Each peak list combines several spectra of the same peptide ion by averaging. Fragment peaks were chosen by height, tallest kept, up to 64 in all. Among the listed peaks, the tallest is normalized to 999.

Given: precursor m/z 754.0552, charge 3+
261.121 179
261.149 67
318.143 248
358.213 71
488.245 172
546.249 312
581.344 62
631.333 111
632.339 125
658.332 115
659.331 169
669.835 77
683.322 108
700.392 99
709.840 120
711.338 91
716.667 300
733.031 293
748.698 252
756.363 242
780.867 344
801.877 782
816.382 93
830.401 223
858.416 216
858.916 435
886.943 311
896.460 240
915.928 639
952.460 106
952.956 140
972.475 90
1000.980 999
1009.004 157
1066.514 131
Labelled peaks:
m/z 581.34: y5
m/z 896.46: y8
m/z 658.33: y12^2
m/z 780.87: y14^2
m/z 830.40: y15^2
m/z 886.94: y16^2
m/z 952.46: y17^2
m/z 1009.00: y18^2
m/z 1066.51: y19^2
m/z 711.34: y19^3
m/z 488.25: b4
m/z 700.39: b6
m/z 358.21: internal LMI
m/z 952.96: y17^2 13C
Proposed sequence: KDLMIVNMGPQHPSMHGVLR
Confidence: good, 90%
Elemental formula: C97H162N30O26S3
Share of listed intensity explained: 28%
Bonds covered: 9 of 19
Protein's organism: Zea mays
Residues whose order the peaks leave open: N7-M8, G9-H12, P13-M15, H16-R20

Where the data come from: The sample comes from Zea mays. The spectra were recorded with CID fragmentation.